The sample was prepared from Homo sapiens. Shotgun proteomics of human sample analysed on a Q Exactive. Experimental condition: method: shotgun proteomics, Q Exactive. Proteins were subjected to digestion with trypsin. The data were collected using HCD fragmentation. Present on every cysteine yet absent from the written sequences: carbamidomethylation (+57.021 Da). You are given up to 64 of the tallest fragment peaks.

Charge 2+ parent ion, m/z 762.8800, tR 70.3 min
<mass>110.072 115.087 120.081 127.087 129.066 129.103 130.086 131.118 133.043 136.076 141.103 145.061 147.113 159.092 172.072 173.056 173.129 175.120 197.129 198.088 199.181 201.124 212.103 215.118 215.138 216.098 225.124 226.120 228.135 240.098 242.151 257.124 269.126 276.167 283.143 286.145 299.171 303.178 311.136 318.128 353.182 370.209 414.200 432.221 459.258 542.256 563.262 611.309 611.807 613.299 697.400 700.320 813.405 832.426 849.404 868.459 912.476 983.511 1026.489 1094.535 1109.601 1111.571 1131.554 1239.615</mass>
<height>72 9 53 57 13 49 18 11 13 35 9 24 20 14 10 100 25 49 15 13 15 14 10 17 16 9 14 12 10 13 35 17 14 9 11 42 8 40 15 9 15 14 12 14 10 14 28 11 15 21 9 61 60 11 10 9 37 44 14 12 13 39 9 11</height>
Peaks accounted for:
- y1 +R, 175.120
- y2 +Q, 303.178
- y3 +E, 432.221
- y4 +M, 563.262
- y5 +H, 700.320
- y6 +L, 813.405
- y7 +V, 912.476
- y8 +A, 983.511
- y9 +Q, 1111.571
- b1 +(carb)-E, 173.056
- b3 +LQ, 414.200
- b4 +Q, 542.256
- b5 +A, 613.299
- y9-NH3, 1094.535
- y10-H2O++, 611.309
- a1, 145.061
- int. LQ, 242.151
- int. QQ, 257.124
- int. QAV, 299.171
- int. LQQ, 370.209
- imm H, 110.072
- y10-H2O++ isotope, 611.807
First choice: (carb)-ELQQAVLHMEQR
Estimated probability: 99%
Modified residues: carbamylation on the N-terminus
Precursor mass error: -3.9 ppm
Bond coverage: 10 of 11
Source protein: Nucleobindin-1 (NUCB1, Q02818)
Location: 388-399
Observed mass: 1523.745 Da
Order taken from the database: L2-Q3